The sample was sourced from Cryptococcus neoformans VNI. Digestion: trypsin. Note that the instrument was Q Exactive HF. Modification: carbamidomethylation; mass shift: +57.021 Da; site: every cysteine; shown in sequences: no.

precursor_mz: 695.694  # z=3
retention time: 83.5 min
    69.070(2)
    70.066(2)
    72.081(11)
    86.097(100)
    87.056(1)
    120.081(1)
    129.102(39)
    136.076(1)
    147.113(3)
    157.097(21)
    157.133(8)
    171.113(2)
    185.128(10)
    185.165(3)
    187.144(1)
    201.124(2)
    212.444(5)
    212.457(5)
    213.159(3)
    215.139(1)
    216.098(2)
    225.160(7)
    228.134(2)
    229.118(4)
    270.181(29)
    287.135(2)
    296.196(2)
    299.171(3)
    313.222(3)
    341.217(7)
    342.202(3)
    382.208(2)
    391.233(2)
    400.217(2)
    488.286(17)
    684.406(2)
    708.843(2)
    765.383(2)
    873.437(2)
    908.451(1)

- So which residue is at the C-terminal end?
  Lysine, written K.

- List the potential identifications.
  GVIANTLDEAECKPVPPFK
Confidence: very strong

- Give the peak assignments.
  147.113: y1+, 391.233: y3+, 488.286: y4+, 684.406: y6+, 708.843: y12++, 765.383: y13++, 908.451: y16++, 157.097: b2+, 270.181: b3+, 341.217: b4+, 129.102: a2+, 313.222: a4+, 157.133: internal IA-CO, 185.128: internal IA, 185.165: internal VI-CO, 187.144: internal TL-CO, 201.124: internal LD-CO, 213.159: internal VI, 215.139: internal TL, 216.098: internal NT, 229.118: internal LD, 287.135: internal ANT, 299.171: internal IAN, 400.217: internal IANT, 70.066: imm(P), 72.081: imm(V), 86.097: imm(L/I), 87.056: imm(N), 120.081: imm(F)

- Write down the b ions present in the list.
  b2, b3 and b4.